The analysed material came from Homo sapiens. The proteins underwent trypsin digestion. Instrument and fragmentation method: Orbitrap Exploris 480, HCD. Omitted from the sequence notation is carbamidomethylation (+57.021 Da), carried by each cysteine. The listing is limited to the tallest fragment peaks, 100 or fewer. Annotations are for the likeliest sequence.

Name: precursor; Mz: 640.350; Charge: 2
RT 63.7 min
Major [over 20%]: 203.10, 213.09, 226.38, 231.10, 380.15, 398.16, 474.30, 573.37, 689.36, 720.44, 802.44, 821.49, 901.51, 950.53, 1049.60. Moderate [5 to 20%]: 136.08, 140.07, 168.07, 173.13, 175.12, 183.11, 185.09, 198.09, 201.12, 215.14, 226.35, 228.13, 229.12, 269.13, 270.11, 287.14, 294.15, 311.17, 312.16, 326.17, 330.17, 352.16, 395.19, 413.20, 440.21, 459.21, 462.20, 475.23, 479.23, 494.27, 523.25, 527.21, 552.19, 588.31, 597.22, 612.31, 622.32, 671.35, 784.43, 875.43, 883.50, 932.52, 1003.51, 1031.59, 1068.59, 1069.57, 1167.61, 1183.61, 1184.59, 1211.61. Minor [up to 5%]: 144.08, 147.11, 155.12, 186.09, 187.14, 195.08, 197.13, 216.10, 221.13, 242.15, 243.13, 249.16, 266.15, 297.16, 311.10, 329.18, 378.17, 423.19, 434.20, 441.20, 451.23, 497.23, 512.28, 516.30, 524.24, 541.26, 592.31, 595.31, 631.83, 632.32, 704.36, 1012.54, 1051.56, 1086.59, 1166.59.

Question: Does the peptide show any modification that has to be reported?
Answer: No modification to report.

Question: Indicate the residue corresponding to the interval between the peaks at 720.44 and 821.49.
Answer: Observed difference: 101.05. Matching residue: threonine (T). Residue mass: 101.05.

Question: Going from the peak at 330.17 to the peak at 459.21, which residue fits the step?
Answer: The distance between the peaks is 129.04, which fits the residue mass of glutamate (E), 129.04.

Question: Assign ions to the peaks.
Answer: 173.13 SL-CO internal, 175.12 y1, 183.11 SL-H2O internal, 201.12 SL internal, 203.10 a2, 213.09 b2-H2O, 229.12 EV internal, 231.10 b2, 312.16 b3-H2O, 330.17 b3, 378.17 ETF internal, 441.20 b4-H2O, 459.21 b4, 474.30 y4, 516.30 y9-H2O++, 573.37 y5, 631.83 precursor-NH3++, 720.44 y6, 821.49 y7, 932.52 y8-H2O, 950.53 y8, 1031.59 y9-H2O, 1049.60 y9

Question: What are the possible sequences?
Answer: TEVETFVSLVR
Estimated probability: 99%